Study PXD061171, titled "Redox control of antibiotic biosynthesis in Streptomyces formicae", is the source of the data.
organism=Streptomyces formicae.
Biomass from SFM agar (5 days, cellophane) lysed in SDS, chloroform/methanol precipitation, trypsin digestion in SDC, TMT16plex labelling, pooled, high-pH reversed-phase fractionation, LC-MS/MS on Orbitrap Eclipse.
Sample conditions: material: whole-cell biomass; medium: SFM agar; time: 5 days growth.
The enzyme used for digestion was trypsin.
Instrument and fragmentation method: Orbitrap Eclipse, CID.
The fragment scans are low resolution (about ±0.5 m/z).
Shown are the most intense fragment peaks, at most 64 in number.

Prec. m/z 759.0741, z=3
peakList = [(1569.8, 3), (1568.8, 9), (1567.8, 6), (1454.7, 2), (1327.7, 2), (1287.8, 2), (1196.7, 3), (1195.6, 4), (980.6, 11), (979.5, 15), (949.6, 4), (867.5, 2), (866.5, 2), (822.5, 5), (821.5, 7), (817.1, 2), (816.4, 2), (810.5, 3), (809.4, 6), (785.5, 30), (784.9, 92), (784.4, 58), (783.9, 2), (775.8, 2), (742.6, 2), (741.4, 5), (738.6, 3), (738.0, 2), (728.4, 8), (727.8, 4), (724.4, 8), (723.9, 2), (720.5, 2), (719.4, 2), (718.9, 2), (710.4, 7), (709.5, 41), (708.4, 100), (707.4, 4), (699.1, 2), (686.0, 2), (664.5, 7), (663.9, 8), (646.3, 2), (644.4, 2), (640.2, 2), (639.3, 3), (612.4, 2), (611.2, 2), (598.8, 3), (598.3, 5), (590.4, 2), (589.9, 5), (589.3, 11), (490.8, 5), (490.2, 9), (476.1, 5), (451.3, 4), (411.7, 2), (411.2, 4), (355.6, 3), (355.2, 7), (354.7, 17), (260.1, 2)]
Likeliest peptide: (+304.21)-GGGYGLGISEMQLPC(+57.02)K(+304.21)
Match confidence: very high
Chemical formula: C87[13C]14H165N21[15N]4O29S2
Error: +0.3 ppm
Interpreted peaks: 451.3 is y(1), 611.2 is y(2), 708.4 is y(3), 354.7 is y(3)^2, 821.5 is y(4), 411.2 is y(4)^2, 949.6 is y(5), 476.1 is b(3), 639.3 is b(4), 809.4 is b(6), 866.5 is b(7), 979.5 is b(8), 490.2 is b(8)^2, 1195.6 is b(10), 598.3 is b(10)^2, 663.9 is b(11)^2, 1454.7 is b(12), 727.8 is b(12)^2, 1567.8 is b(13), 784.9 is b(13)^2, 589.3 is b(10)-H2O^2, 640.2 is b(4) 13C, 709.5 is y(3) 13C, 810.5 is b(6) 13C, 980.6 is b(8) 13C, 1196.7 is b(10) 13C